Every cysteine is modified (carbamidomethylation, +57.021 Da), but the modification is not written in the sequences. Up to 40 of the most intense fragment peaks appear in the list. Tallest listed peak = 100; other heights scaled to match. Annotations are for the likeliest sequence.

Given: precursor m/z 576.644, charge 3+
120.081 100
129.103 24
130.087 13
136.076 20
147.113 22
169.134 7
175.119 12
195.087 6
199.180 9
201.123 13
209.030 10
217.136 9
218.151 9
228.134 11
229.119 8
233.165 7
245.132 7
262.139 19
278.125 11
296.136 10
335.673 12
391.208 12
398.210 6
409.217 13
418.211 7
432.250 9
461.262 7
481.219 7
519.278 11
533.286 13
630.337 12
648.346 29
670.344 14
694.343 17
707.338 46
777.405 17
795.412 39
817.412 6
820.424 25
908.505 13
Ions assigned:
ion	m/z
y1 +K	147.113
y2 +D	262.139
y4 +GL	432.250
y5 +S	519.278
y7 +MG	707.338
y8 +I	820.424
b2 +GH	195.087
b3 +T	296.136
b4 +I	409.217
b7 +PAA	648.346
b8 +F	795.412
b8 2+	398.210
b9 +L	908.505
y1-H2O	129.103
y1-NH3	130.087
b3-H2O	278.125
b4-H2O	391.208
b7-H2O	630.337
b8-H2O	777.405
LD-CO internal	201.123
IM-CO internal	217.136
LD internal	229.119
IM internal	245.132
imm F	120.081
Proposed peptide: GHTIPAAFLIMGSGLDK
Estimated confidence: 99%
Runners-up: none found
Molecular formula: C78H126N20O22S
Bonds covered: 11 of 16
Measured neutral mass: 1726.910 Da
Residues the ladder does not order: G1-H2, P5-A7, M11-G12, G14-L15

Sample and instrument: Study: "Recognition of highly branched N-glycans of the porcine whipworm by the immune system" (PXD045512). The material is from Trichuris suis. The enzyme used for digestion was trypsin. The instrument used was Q Exactive.